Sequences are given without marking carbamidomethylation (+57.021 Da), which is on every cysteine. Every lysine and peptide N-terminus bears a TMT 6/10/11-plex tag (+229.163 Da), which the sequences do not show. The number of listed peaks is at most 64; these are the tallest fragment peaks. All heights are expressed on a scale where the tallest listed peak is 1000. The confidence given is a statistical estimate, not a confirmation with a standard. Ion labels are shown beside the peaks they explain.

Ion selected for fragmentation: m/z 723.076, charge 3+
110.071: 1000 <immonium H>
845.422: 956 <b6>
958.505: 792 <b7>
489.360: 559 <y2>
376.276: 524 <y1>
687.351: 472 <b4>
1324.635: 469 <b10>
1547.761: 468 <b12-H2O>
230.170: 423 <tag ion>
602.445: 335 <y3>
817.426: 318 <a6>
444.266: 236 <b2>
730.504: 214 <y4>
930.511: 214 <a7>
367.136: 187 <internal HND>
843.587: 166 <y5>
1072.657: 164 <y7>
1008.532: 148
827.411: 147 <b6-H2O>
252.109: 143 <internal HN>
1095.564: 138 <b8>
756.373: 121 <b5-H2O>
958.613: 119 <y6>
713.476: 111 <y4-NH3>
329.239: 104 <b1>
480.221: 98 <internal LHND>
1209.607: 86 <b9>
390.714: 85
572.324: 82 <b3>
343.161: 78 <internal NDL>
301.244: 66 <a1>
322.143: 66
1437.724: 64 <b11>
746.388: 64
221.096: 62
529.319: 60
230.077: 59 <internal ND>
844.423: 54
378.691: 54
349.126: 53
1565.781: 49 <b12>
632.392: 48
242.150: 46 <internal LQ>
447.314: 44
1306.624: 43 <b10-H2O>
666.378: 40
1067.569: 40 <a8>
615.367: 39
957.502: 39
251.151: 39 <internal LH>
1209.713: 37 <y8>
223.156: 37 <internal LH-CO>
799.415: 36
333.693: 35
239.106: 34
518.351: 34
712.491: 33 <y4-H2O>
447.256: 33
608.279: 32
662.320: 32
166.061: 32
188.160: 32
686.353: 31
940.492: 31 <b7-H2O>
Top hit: VDQDSALHNDLQILK
Probability correct: 0.99
Molecular formula: C89[13C]8H161N23[15N]2O30; Share of listed intensity explained: 89%; Bonds covered: 13 of 14; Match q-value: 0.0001; Protein's organism: Homo sapiens; Residues whose order the peaks leave open: S5-A6

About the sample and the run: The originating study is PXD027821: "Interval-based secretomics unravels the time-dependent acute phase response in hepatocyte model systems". This sample is of Homo sapiens origin. Experimental condition: material: secretome (cell culture supernatant). For digestion, trypsin was used. Note that the instrument was Q Exactive.